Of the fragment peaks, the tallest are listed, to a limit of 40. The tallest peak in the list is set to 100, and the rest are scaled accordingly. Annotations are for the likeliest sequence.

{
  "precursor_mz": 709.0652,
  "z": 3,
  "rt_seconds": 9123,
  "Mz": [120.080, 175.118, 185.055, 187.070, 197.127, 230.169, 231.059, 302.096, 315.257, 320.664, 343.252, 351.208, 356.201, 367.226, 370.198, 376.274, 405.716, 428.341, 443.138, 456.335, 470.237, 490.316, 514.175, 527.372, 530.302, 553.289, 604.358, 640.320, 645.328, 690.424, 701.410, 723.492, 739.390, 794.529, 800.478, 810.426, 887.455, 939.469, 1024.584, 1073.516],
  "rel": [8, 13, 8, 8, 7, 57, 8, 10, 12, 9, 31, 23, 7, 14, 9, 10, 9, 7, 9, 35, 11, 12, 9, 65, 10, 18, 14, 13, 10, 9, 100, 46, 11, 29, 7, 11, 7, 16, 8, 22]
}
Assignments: 376.274 is y1 | 490.316 is y2 | 604.358 is y3 | 701.410 is y4 | 351.208 is y4++ | 800.478 is y5 | 343.252 is b1 | 456.335 is b2 | 527.372 is b3 | 723.492 is b5 | 794.529 is b6 | 1024.584 is b8 | 315.257 is a1 | 428.341 is a2 | 187.070 is internal AD | 197.127 is internal PV | 231.059 is internal DD | 302.096 is internal ADD | 230.169 is tag ion
Best hit: [+229.1629]-LIAPVADDETAVPNNK[+229.1629]
Estimated confidence: 99%
Molecular formula: C88[13C]8H159N21[15N]2O30
Calculated mass: 2124.1832 Da
Error: -4.4 ppm
Intensity explained: 68%
Backbone bonds with an ion: 11 of 15
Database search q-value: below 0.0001
From protein: L-lactate dehydrogenase B chain (Ldhb, P42123)
Location: 8-23
Observed mass: 2124.174 Da

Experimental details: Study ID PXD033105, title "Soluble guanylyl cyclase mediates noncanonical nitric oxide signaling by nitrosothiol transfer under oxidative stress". Species listed for the study: Mus musculus and Rattus norvegicus. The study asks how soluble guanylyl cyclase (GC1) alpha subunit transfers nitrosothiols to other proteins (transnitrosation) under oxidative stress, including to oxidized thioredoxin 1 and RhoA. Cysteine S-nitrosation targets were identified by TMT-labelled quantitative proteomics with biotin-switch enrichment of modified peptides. Digestion: trypsin. The data come from Q Exactive HF.